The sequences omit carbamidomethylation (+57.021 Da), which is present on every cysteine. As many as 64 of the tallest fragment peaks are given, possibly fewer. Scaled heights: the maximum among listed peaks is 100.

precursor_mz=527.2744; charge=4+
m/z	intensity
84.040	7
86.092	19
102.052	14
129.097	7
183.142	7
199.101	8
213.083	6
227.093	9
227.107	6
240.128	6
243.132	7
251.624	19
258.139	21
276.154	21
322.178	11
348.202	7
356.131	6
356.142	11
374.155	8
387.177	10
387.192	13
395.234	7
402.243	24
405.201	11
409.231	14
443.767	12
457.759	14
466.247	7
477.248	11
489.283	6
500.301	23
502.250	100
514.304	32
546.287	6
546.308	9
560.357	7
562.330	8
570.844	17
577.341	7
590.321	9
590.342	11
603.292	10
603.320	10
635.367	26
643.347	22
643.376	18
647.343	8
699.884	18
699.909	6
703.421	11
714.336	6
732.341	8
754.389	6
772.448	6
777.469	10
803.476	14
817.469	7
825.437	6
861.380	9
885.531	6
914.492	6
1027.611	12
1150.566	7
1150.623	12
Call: SSGFPVHLLPDIAEPGSVAGR, 90%
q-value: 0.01
Measured neutral mass: 2105.068 Da
Residues the ladder does not order: S1-L8, L9-D11, I12-E14, V18-R21
Interpreted peaks:
m/z 322.178: y7++
m/z 402.243: y4
m/z 489.283: y5
m/z 546.308: y6
m/z 643.347: y7
m/z 754.389: y8-H2O
m/z 825.437: b8
m/z 1150.566: b11

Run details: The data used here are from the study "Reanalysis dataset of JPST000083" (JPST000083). The sample originates from Homo sapiens. Deep proteome profiling of a human induced pluripotent stem cell line by single-shot LC-MS/MS on a two-meter monolithic silica C18 capillary column without prefractionation. there are no experimental groups. Sample conditions: strain: 414C2 induced pluripotent stem cell line; material: cells. Protein cleavage by trypsin. The spectra were recorded on TripleTOF 5600.